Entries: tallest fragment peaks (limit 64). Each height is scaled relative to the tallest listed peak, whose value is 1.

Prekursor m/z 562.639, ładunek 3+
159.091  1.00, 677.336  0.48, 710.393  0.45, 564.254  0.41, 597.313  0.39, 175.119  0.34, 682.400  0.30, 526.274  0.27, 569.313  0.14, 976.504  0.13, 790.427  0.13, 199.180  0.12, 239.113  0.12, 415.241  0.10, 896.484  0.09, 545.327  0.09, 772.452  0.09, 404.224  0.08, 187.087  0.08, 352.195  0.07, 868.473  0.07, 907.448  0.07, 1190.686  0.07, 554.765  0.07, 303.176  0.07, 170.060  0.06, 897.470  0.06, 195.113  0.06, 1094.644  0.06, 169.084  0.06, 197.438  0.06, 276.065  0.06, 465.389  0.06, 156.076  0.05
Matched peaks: immonium W (159.091), y6 (677.336), b6 (710.393), y5 (564.254), b5 (597.313), y1 (175.119), a6 (682.400), b4 (526.274), a5 (569.313), y8 (976.504), y7 (790.427), b7 (896.484), y4 (404.224), y3 (303.176)
Peptide candidates:
  [Formyl]-RVNQAIWLLC[Carbamidomethyl]TGAR | 85%
  another sequence or form | 15%
Mods: formylation on the N-terminus and carbamidomethylation on C10
Formula: C73H120N24O20S
Calculated mass: 1684.8831 Da
Share of listed intensity explained: 74%
Bond coverage: 9 of 13
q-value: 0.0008
Protein match: Small ribosomal subunit protein uS7 (Rps5, P97461)
Residues: 146-159
Species: Mus musculus
Order not shown by the fragments: R1-Q4, G12-A13

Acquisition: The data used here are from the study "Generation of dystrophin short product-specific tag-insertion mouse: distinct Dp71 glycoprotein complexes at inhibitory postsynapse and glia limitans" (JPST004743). The biological material was derived from Mus musculus. Digest: trypsin. Which instrument and fragmentation? Q Exactive and HCD.